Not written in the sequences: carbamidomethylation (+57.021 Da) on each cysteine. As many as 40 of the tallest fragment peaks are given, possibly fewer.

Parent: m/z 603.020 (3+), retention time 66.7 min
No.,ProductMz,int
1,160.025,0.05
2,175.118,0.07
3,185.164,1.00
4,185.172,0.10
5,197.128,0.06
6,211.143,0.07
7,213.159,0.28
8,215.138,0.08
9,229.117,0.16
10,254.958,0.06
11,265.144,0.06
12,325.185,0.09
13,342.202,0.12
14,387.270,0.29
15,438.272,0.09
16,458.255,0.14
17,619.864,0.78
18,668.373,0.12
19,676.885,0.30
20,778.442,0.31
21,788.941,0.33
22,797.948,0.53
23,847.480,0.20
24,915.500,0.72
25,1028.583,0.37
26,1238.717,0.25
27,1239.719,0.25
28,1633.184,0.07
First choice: IVEINPLLHYLDIVR (prob. 99%)
PTMs: none
Chemical formula: C85H139N21O22
Explained intensity: 93%
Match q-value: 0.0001
From protein: O-antigen export system, permease protein (MSMEG_6369, A0R5Z3)
Protein positions: 220-234
Protein's organism: Mycolicibacterium smegmatis
Order not fixed by the main ion series: P6-L7, Y10-D12, I13-V14
Annotation:
  175.118 y1
  185.164 a2
  211.143 internal PL
  213.159 b2
  229.117 internal VE
  325.185 internal INP
  342.202 b3
  387.270 y3
  438.272 internal INPL
  458.255 y7^2+
  619.864 y10^2+
  668.373 y11-NH3^2+
  676.885 y11^2+
  778.442 y6
  788.941 y13-H2O^2+
  797.948 y13^2+
  847.480 y14^2+
  915.500 y7
  1028.583 y8
  1238.717 y10
  1239.719 y10 13C

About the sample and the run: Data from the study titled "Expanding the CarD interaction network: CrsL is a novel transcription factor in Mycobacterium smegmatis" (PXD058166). Sampled organism(s): Mycolicibacterium smegmatis. Digestion of the proteins employed trypsin. For these measurements the instrument was Orbitrap Fusion Lumos and fragmentation was done by HCD.